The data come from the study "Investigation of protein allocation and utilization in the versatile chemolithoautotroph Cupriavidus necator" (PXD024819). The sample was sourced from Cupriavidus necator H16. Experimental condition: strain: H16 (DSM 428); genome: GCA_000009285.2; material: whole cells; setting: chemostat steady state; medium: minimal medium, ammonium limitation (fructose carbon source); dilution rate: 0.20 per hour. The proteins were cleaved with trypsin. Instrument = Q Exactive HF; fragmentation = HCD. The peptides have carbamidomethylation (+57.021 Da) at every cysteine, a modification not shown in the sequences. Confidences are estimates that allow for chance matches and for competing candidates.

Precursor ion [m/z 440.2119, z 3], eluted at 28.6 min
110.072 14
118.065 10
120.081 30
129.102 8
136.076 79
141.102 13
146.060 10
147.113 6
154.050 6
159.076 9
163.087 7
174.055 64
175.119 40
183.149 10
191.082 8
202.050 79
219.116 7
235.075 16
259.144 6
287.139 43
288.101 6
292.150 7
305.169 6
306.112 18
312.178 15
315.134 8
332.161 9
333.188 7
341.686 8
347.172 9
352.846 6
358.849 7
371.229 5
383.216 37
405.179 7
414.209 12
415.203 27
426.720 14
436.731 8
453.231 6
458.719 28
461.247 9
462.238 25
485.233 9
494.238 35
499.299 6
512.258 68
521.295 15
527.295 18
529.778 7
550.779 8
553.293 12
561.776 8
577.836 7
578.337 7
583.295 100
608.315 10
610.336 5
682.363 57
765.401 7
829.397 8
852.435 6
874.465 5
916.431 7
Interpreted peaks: {"175.12": "y1", "312.18": "y2", "383.22": "y3", "512.26": "y4", "583.30": "y5", "292.15": "y5^2+", "682.36": "y6", "341.69": "y6^2+", "829.40": "y7", "415.20": "y7^2+", "916.43": "y8", "458.72": "y8^2+", "494.24": "y9^2+", "550.78": "y10^2+", "332.16": "b2", "765.40": "y7-CH4SO", "852.44": "y8-CH4SO", "426.72": "y8-CH4SO^2+", "462.24": "y9-CH4SO^2+", "485.23": "y9-H2O^2+", "191.08": "a1", "159.08": "int AS", "235.08": "int SM(ox)", "288.10": "int ASM(ox)-H2O", "306.11": "int ASM(ox)", "405.18": "int ASM(ox)V", "110.07": "immonium H"}
Sequence: W(diox)IASM(ox)VAEAHR
Posterior probability: 90%
PTMs: dioxidation on W1 and oxidation on M5 | Theoretical neutral mass: 1317.6136 Da | Precursor mass error: +0.2 ppm | Share of listed intensity explained: 51% | Bonds covered: 10 of 10 | Measured neutral mass: 1317.614 Da | Order taken from the database: none